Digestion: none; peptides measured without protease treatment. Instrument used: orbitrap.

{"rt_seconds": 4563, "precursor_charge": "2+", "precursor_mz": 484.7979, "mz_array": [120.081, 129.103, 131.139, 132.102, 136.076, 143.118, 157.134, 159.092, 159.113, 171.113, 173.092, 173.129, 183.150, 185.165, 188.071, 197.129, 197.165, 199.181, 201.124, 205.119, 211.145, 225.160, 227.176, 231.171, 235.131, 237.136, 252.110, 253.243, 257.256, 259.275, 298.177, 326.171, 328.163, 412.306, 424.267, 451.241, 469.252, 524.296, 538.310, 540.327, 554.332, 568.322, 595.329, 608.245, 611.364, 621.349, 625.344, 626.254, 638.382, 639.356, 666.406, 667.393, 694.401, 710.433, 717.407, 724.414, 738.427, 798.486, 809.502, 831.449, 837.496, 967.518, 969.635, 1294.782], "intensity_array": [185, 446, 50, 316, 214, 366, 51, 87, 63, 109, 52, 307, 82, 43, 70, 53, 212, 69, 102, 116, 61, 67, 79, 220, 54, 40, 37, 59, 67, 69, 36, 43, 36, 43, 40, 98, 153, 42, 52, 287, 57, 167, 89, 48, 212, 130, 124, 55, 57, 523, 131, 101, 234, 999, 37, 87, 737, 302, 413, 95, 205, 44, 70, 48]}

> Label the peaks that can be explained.
y1 (132.102), a2 (143.118), b2 (171.113), y2 (231.171), b4 (424.267), int. PRNT (469.252), b5 (538.310), int. PRNTV (568.322), a6 (611.364), b6-H2O (621.349), b6 (639.356), int. PRNTVV (667.393), a7 (710.433), b7 (738.427), y7 (798.486), a8 (809.502), b8 (837.496)

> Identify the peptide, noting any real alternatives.
GLPRNTVVL [almost certain, 99%]

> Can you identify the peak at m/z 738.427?
The peak at m/z 738.427 is the ion b7, which here means the first 7 residues (GLPRNTV), charge 1+.

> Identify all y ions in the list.
y1, y2 and y7.

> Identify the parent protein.
Stomatin-like protein 2, mitochondrial (STOML2, Q9UJZ1), residues 31 to 39.

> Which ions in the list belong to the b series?
b2, b4, b5, b6, b7 and b8.